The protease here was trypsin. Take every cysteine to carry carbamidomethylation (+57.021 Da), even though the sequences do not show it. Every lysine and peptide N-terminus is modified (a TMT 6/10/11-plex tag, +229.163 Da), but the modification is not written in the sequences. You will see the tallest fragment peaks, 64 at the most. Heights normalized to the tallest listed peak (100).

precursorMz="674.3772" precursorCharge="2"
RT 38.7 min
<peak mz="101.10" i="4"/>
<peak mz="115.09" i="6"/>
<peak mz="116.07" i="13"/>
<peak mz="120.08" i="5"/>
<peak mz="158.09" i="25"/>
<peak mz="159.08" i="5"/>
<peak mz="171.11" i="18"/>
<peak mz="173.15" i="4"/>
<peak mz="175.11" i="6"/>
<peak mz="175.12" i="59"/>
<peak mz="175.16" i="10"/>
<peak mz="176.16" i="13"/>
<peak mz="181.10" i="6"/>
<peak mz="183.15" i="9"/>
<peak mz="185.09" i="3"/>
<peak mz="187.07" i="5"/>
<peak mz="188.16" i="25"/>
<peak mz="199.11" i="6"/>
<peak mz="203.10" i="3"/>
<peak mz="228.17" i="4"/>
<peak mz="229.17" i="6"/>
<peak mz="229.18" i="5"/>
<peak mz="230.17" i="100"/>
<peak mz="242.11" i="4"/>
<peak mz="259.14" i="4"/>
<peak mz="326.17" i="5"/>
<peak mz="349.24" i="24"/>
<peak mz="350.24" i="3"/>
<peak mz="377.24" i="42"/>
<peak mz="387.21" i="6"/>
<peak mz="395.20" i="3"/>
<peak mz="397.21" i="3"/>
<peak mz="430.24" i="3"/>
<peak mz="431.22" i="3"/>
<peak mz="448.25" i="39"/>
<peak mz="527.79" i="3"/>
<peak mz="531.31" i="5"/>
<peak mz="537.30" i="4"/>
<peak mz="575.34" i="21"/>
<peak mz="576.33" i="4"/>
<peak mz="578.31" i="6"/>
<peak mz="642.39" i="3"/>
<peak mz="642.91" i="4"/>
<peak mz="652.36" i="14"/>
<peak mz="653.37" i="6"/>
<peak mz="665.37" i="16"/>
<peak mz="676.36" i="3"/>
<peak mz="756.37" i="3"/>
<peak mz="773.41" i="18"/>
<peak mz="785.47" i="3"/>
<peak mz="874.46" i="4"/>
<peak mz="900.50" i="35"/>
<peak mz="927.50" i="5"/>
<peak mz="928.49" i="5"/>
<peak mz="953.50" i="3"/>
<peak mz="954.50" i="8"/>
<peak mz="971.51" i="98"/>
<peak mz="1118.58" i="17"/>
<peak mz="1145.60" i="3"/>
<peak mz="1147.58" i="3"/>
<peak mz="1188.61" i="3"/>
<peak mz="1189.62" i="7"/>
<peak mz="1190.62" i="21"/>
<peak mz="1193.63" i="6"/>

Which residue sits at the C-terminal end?
R, that is, arginine.

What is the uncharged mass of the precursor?
M = (m/z − 1.00728) × 2 = 1346.740 Da.

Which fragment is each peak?
175.12 = y1 +R, 448.25 = y4 +ATT, 676.36 = y6 +LD, 773.41 = y7 +P, 387.21 = y7^2, 874.46 = y8 +T, 971.51 = y9 +P, 377.24 = b1 +F, 575.34 = b3 +PT, 785.47 = b5 +PL, 900.50 = b6 +D, 158.09 = y1-NH3, 259.14 = y2-NH3, 430.24 = y4-H2O, 431.22 = y4-NH3, 756.37 = y7-NH3, 953.50 = y9-H2O, 954.50 = y9-NH3, 349.24 = a1, 665.37 = precursor-H2O^2, 171.11 = int. PT-CO, 175.11 = int. TT-CO, 181.10 = int. PT-H2O, 185.09 = int. TT-H2O, 199.11 = int. PT, 203.10 = int. TT, 326.17 = int. PLD, 397.21 = int. PLDA, 120.08 = imm(F), 230.17 = cleaved tag

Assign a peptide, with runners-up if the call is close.
FPTPLDATTR (99%)

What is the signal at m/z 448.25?
The peak at m/z 448.25 is assigned to y4, which represents the last 4 residues (ATTR), charge 1+.

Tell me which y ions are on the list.
y1, y4, y6, y7, y8 and y9.

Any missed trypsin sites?
None.